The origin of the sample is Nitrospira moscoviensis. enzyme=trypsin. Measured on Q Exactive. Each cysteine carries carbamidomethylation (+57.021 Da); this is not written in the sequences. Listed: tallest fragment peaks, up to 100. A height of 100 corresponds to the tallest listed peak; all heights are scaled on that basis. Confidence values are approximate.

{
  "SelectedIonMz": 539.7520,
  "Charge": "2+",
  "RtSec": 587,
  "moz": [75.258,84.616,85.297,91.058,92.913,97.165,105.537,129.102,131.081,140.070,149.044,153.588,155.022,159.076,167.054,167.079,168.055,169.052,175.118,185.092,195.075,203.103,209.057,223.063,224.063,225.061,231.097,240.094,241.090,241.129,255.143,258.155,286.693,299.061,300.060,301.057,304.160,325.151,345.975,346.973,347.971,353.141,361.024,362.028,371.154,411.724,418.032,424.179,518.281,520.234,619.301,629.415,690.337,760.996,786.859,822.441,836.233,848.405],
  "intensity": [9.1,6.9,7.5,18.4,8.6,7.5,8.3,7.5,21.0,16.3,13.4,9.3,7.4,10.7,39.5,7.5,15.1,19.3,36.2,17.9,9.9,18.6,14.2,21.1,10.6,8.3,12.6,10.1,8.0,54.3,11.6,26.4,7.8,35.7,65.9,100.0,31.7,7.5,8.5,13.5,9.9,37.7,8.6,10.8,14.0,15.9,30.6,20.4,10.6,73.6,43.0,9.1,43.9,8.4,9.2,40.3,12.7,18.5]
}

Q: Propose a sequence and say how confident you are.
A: ETGTAVSEER (prob. 99%)

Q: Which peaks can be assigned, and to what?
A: 175.118: y1 | 304.160: y2 | 520.234: y4 | 619.301: y5 | 690.337: y6 | 848.405: y8 | 231.097: b2 | 371.154: b4-H2O | 203.103: a2